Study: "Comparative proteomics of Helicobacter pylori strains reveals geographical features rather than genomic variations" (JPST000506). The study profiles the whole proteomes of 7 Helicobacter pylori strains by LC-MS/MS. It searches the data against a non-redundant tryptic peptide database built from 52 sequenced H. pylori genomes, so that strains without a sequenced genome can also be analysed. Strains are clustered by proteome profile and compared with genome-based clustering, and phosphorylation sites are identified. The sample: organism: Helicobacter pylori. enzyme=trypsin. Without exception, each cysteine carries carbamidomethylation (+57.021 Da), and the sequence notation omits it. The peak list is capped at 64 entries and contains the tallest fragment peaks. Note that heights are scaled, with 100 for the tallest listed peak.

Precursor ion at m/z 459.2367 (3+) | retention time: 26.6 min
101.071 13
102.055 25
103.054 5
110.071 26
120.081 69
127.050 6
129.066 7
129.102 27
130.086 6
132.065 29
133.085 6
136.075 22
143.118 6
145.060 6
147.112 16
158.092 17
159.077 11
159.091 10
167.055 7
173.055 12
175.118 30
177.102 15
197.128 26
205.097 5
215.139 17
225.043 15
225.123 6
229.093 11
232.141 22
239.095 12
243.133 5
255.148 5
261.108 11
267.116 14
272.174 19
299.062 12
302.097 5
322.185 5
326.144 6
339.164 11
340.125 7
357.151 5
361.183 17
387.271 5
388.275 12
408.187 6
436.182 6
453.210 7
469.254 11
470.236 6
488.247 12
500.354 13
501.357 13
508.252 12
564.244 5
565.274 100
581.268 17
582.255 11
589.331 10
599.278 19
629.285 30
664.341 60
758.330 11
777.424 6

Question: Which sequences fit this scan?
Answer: EINNQIVGFEGR (confidence 0.99)

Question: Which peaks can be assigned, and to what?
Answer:
ion	m/z
Imm-Q	101.071
a1	102.055
Imm-F	120.081
y1-NH3	158.092
y1	175.118
int. GF-CO	177.102
int. GF	205.097
a2	215.139
b2-H2O	225.123
int. NN	229.093
y2	232.141
b2	243.133
b3-H2O	339.164
int. NNQ	357.151
y3	361.183
b4-H2O	453.210
int. INNQ	470.236
y4	508.252
y5	565.274
b5-H2O	581.268
b5-NH3	582.255
b5	599.278
y6	664.341
y7	777.424

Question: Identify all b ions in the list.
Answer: b2 and b5.

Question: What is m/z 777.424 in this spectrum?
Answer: The signal at m/z 777.424 is annotated y7: the last 7 residues (IVGFEGR), charge 1+.

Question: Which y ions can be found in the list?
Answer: y1, y2, y3, y4, y5, y6 and y7.